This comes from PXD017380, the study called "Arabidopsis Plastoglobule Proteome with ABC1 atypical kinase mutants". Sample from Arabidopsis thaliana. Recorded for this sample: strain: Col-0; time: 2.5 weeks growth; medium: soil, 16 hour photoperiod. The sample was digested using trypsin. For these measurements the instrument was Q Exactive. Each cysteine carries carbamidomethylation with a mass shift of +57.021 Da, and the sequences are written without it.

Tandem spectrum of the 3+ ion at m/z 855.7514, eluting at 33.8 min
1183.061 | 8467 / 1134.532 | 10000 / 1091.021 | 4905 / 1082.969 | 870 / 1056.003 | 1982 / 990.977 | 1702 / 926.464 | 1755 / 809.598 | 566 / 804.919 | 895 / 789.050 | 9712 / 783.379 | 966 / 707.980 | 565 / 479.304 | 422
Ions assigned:
y4	479.304
y15++	926.464
y16++ +E	990.977
y18++ +AE	1091.021
y19++ +S	1134.532
y20++ +P	1183.061
Possible identities:
* SIPSAEEEDFNYRFNSISFKGK (prob. 90%)
PTMs: none
Molecular formula: C115H169N29O38
Precursor error: +5.5 ppm